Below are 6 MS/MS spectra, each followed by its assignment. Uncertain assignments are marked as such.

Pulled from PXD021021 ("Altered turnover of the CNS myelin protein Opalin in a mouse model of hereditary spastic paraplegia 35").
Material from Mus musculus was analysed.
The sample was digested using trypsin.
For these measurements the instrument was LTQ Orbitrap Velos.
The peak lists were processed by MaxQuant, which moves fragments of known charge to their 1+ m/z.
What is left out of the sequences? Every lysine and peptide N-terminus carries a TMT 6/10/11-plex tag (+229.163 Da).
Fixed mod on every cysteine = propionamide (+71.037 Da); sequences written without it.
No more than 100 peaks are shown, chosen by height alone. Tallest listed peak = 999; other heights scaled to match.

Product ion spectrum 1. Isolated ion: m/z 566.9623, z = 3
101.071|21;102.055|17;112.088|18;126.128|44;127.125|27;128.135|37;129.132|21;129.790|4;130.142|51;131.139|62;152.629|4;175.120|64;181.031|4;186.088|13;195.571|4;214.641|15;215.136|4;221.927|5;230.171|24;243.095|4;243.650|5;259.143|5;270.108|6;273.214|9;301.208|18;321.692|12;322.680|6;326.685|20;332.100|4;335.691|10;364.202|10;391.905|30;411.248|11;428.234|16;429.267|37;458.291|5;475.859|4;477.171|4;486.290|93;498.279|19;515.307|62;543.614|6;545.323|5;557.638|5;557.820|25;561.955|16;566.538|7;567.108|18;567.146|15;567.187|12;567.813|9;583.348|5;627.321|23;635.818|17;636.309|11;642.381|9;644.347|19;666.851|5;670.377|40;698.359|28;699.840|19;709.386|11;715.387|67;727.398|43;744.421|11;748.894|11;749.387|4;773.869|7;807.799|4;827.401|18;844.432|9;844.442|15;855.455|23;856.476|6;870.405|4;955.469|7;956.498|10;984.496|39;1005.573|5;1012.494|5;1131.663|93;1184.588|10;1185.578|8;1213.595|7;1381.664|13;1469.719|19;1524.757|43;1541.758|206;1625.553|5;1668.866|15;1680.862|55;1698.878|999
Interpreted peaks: 175.120 [y1 +R], 214.641 [y3^2 +PR], 515.307 [y4 +S], 644.347 [y5 +E], 322.680 [y5^2], 715.387 [y6 +A], 844.442 [y7 +E], 1213.595 [y11], 635.818 [y12^2 +G], 699.840 [y13^2 +Q], 301.208 [b1 +A], 429.267 [b2 +Q], 486.290 [b3 +G], 583.348 [b4 +P], 670.377 [b5 +S], 727.398 [b6 +G], 855.455 [b7 +Q], 984.496 [b8 +E], 1184.588 [b10 +AE], 1524.757 [b13 +SPR], 411.248 [y3-NH3], 498.279 [y4-NH3], 627.321 [y5-NH3], 698.359 [y6-NH3], 827.401 [y7-NH3], 955.469 [y8-NH3], 1012.494 [y9-NH3], 1381.664 [y13-NH3], 709.386 [b6-H2O], 273.214 [a1], 458.291 [a3], 642.381 [a5], 956.498 [a8], 1698.878 [precursor], 101.071 [Q immonium], 102.055 [E immonium], 112.088 [R-NH3 immonium], 230.171 [tag ion], 126.128 [tag reporter], 127.125 [tag reporter], 128.135 [tag reporter], 129.132 [tag reporter], 130.142 [tag reporter], 131.139 [tag reporter]
Ranked matches:
1. AQGPSGQEAESPRR	almost certain

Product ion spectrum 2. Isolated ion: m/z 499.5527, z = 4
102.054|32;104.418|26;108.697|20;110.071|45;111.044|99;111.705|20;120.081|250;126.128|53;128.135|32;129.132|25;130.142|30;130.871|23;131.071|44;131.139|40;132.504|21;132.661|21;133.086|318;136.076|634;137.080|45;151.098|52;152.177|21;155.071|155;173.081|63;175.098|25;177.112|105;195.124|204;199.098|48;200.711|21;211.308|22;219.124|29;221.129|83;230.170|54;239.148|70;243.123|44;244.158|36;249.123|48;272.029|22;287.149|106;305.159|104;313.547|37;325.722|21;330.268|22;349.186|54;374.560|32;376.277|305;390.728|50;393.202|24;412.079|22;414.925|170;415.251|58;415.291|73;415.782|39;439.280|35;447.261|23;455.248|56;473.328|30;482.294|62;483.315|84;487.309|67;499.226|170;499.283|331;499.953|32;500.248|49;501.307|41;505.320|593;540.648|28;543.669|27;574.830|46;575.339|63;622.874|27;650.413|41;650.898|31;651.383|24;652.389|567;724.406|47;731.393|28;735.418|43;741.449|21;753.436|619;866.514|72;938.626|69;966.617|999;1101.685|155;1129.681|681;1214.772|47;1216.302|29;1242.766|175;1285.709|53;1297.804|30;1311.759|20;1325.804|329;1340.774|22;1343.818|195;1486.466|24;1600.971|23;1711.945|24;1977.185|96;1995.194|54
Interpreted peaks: 376.277 [y1 +K], 505.320 [y2 +E], 652.389 [y3 +F], 753.436 [y4 +T], 866.514 [y5 +L], 966.617 [b4], 1129.681 [b5 +Y], 1242.766 [b6 +L], 414.925 [b6^3], 1343.818 [b7 +T], 540.648 [b9^3 +FE], 487.309 [y2-H2O], 244.158 [y2-H2O^2], 1325.804 [b7-H2O], 938.626 [a4], 1101.685 [a5], 1214.772 [a6], 1995.194 [precursor], 221.129 [internal TF-CO], 249.123 [internal TF], 102.054 [E immonium], 110.071 [H immonium], 120.081 [F immonium], 136.076 [Y immonium], 230.170 [tag ion], 126.128 [tag reporter], 128.135 [tag reporter], 129.132 [tag reporter], 130.142 [tag reporter], 131.139 [tag reporter], 137.080 [Y immonium isotope]
Ranked matches:
1. LKEHYLTFEK	almost certain

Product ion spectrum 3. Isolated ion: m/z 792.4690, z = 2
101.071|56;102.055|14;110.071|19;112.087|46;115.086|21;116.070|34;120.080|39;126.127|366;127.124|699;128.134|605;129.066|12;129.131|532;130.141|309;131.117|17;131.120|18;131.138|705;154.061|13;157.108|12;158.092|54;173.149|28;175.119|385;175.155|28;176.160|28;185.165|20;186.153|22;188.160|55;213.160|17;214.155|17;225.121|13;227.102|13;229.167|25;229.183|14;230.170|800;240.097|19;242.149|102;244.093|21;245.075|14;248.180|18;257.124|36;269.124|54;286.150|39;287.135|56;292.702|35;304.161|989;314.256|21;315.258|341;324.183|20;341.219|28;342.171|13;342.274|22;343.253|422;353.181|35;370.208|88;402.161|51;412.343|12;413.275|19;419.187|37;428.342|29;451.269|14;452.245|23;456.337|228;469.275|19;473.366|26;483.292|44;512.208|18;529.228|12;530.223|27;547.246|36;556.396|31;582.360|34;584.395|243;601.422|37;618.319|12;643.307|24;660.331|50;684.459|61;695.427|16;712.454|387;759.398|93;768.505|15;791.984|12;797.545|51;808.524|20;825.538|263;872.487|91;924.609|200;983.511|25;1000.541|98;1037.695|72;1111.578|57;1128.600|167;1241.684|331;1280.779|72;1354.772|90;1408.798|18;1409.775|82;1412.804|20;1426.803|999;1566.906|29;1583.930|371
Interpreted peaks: 175.119 [y1 +R], 304.161 [y2 +E], 419.187 [y3 +D], 547.246 [y4 +Q], 660.331 [y5 +L], 759.398 [y6 +V], 872.487 [y7 +I], 1000.541 [y8 +Q], 1128.600 [y9 +Q], 1241.684 [y10 +L], 343.253 [b1 +I], 456.337 [b2 +L], 584.395 [b3 +Q], 712.454 [b4 +Q], 825.538 [b5 +I], 924.609 [b6 +V], 1037.695 [b7 +L], 1280.779 [b9 +QD], 157.108 [y1-H2O], 158.092 [y1-NH3], 286.150 [y2-H2O], 287.135 [y2-NH3], 402.161 [y3-NH3], 530.223 [y4-NH3], 643.307 [y5-NH3], 983.511 [y8-NH3], 1111.578 [y9-NH3], 695.427 [b4-NH3], 315.258 [a1], 428.342 [a2], 556.396 [a3], 684.459 [a4], 797.545 [a5], 1583.930 [precursor], 185.165 [internal IV-CO], 213.160 [internal IV], 214.155 [internal LQ-CO], 242.149 [internal LQ], 244.093 [internal QD], 245.075 [internal DE], 257.124 [internal QQ], 341.219 [internal QIV], 370.208 [internal LQQ], 469.275 [internal QQIV], 483.292 [internal LQQI], 101.071 [Q immonium], 102.055 [E immonium], 112.087 [R-NH3 immonium], 230.170 [tag ion], 126.127 [tag reporter], 127.124 [tag reporter], 128.134 [tag reporter], 129.131 [tag reporter], 130.141 [tag reporter], 131.138 [tag reporter]
Ranked matches:
1. ILQQIVLQDER	almost certain

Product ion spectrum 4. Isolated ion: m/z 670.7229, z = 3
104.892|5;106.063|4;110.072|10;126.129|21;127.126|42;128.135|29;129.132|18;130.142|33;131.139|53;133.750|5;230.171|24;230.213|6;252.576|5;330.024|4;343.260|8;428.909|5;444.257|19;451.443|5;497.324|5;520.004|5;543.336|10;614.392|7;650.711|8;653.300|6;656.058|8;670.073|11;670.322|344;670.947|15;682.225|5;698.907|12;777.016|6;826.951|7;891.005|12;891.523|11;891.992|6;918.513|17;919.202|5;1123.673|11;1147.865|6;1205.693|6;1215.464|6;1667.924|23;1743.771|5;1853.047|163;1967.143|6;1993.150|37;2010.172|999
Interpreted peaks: 614.392 [y3 +HTK], 1123.673 [y8], 1667.924 [y13], 343.260 [b1 +I], 543.336 [b3 +AE], 444.257 [b6^2 +MGR], 698.907 [b11^2], 110.072 [H immonium], 230.171 [tag ion], 126.129 [tag reporter], 127.126 [tag reporter], 128.135 [tag reporter], 129.132 [tag reporter], 130.142 [tag reporter], 131.139 [tag reporter]
Ranked matches:
1. IAEMGRPILGEHTK	about even

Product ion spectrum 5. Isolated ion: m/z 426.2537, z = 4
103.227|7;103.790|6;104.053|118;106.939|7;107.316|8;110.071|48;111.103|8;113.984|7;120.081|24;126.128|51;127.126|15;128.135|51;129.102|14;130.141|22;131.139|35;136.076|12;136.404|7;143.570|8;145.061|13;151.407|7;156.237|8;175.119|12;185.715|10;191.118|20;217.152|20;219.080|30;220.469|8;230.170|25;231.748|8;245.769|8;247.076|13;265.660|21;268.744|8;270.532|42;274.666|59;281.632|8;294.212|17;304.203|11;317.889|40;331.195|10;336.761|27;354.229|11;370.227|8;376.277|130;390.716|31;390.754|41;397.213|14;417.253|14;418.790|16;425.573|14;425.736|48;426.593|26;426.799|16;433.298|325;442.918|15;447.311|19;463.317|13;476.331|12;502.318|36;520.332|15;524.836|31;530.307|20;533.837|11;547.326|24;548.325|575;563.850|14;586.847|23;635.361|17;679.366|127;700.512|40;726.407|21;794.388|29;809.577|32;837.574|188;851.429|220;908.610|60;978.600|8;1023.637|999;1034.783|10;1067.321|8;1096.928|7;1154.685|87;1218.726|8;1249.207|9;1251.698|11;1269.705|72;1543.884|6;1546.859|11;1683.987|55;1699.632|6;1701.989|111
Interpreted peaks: 376.277 [y1 +K], 433.298 [y2 +G], 217.152 [y2^2], 548.325 [y3 +D], 274.666 [y3^2], 679.366 [y4 +M], 794.388 [y5 +D], 700.512 [b2 +KI], 837.574 [b3 +H], 908.610 [b4 +A], 1023.637 [b5 +D], 1154.685 [b6 +M], 1269.705 [b7 +D], 635.361 [b7^2], 442.918 [b8^3 +G], 265.660 [y3-H2O^2], 1251.698 [b7-H2O], 809.577 [a3], 1701.989 [precursor], 219.080 [internal DM-CO], 247.076 [internal DM], 104.053 [M immonium], 110.071 [H immonium], 230.170 [tag ion], 126.128 [tag reporter], 127.126 [tag reporter], 128.135 [tag reporter], 130.141 [tag reporter], 131.139 [tag reporter]
Ranked matches:
1. KIHADMDGK	almost certain

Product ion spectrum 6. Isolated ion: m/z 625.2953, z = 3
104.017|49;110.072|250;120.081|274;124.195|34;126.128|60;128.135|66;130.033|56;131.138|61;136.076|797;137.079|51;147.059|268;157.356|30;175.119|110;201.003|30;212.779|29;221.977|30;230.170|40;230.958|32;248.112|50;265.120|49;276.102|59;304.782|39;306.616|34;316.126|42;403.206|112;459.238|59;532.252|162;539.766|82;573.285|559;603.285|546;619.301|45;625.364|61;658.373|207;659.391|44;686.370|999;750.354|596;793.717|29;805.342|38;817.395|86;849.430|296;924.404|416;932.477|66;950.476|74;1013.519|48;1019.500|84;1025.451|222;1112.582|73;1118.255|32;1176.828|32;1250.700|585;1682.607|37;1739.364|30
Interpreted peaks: 175.119 [y1 +R], 403.206 [y3 +NN], 532.252 [y4 +E], 603.285 [y5 +A], 750.354 [y6 +F], 924.404 [y7 +C], 1025.451 [y8 +T], 459.238 [b2 +ND], 573.285 [b4 +GG], 686.370 [b5 +I], 849.430 [b6 +Y], 950.476 [b7 +T], 932.477 [b7-H2O], 658.373 [a5], 619.301 [precursor-H2O^3], 265.120 [internal YT], 276.102 [internal TC], 120.081 [F immonium], 136.076 [Y immonium], 230.170 [tag ion], 126.128 [tag reporter], 128.135 [tag reporter], 131.138 [tag reporter], 137.079 [Y immonium isotope]
Ranked matches:
1. NDGGIYTCFAENNR	almost certain